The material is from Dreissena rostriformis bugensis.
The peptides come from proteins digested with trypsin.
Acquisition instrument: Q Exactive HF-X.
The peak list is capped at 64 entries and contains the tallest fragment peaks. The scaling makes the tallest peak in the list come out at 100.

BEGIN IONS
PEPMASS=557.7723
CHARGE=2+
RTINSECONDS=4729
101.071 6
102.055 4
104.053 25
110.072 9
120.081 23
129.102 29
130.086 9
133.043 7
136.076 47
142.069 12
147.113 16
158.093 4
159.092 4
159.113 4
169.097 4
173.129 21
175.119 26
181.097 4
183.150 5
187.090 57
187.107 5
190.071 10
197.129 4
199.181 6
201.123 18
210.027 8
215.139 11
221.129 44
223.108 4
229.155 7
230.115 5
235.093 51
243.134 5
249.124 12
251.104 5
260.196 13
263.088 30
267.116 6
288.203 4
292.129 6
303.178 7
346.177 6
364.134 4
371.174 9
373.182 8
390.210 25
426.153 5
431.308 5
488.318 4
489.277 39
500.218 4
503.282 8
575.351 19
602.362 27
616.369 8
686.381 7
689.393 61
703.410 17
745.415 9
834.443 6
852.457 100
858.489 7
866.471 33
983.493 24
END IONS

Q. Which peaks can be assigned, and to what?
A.
y1	175.119
y3	303.178
y6	602.362
y7	689.393
y8	852.457
y9	983.493
b2	263.088
b3	426.153
y1-NH3	158.093
y8-H2O	834.443
a2	235.093
SV-CO internal	159.113
SV-H2O internal	169.097
VT-CO internal	173.129
SV internal	187.107
VT internal	201.123
YS-CO internal	223.108
TGA internal	230.115
YS internal	251.104
immonium M	104.053
immonium Y	136.076

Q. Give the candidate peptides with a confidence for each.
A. MMYSVVTGAR
Est. probability: 0.99
Also possible: none